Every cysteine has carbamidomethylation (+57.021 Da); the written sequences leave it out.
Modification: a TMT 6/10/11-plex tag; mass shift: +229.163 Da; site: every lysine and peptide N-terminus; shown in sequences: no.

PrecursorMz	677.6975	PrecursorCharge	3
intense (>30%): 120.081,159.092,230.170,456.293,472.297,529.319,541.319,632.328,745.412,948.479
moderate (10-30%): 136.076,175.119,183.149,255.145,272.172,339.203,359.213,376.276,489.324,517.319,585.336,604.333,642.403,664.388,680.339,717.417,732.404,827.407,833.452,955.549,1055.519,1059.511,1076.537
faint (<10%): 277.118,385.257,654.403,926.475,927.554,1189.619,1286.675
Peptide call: ELCLPLQDTFEALPR
Confidence in the match: 99%
Could also be: none
Modifications: only the fixed ones
Molecular formula: C88[13C]4H148N21[15N]O27S
Calculated mass: 2030.0710 Da
Precursor mass error: -0.1 ppm
Bond coverage: 14 of 14
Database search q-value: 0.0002
Protein match: Consortin, connexin sorting protein (Cnst, A0A8I5ZKG8)
Position in protein: 518-532
Organism: Rattus norvegicus
Precursor neutral mass: 2030.071 Da
Explained peaks: 120.081: F immonium, 175.119: y1, 230.170: cleaved tag, 255.145: y2-NH3, 272.172: y2, 277.118: int. FE, 339.203: int. PLQ, 359.213: b1, 385.257: y3, 456.293: y4, 472.297: b2, 585.336: y5, 604.333: a3, 632.328: b3, 717.417: a4, 732.404: y6, 745.412: b4, 833.452: y7, 927.554: a6, 948.479: y8, 955.549: b6, 1059.511: y9-NH3, 1076.537: y9, 1189.619: y10, 1286.675: y11

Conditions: Sampled organism(s): Rattus norvegicus. Sample conditions: material: whole brain. Proteolytic enzyme: trypsin. Instrument = Orbitrap Fusion; fragmentation = HCD.